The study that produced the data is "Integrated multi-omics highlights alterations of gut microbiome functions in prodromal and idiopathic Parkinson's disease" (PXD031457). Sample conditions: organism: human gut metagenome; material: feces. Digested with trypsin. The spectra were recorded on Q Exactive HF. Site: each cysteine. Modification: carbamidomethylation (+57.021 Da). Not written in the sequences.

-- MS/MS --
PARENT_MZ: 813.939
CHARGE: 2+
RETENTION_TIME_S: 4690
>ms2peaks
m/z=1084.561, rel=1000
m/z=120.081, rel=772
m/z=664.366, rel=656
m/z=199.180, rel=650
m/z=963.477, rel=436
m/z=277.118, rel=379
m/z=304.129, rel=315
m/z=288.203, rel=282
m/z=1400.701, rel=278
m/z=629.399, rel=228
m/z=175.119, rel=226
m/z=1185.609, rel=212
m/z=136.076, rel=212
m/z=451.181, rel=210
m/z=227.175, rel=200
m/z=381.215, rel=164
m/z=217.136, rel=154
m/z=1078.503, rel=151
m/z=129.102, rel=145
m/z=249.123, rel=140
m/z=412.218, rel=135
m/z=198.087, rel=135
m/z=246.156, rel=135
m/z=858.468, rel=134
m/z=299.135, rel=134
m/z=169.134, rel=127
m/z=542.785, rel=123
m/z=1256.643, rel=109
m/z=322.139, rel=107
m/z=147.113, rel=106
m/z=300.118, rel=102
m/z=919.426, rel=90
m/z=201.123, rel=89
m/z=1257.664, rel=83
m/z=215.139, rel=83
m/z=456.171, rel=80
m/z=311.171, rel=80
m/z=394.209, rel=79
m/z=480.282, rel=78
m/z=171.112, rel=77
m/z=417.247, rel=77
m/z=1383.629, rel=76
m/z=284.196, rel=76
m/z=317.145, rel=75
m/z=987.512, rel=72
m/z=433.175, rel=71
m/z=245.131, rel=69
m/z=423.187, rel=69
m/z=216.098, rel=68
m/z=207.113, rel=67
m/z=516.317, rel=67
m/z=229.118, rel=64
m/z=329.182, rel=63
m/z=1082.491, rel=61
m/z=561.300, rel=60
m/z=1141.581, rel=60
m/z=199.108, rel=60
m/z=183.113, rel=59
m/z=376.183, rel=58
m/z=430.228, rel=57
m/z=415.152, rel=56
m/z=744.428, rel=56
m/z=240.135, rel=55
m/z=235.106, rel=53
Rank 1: LIGSATPENDIVEIR
Confidence: very high
Formula: C70H119N19O25
Matched intensity: 40%
Bond coverage: 13 of 14
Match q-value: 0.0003
Fragment annotation:
| m/z | ion |
|---|---|
| 175.119 | y1+ |
| 288.203 | y2+ |
| 417.247 | y3+ |
| 516.317 | y4+ |
| 629.399 | y5+ |
| 744.428 | y6+ |
| 858.468 | y7+ |
| 987.512 | y8+ |
| 1084.561 | y9+ |
| 542.785 | y9++ |
| 1185.609 | y10+ |
| 1256.643 | y11+ |
| 1400.701 | y13+ |
| 227.175 | b2+ |
| 284.196 | b3+ |
| 199.180 | a2+ |
| 198.087 | int. GSA-H2O |
| 216.098 | int. GSA |
| 317.145 | int. GSAT |
| 329.182 | int. IGSA |
| 456.171 | int. PEND |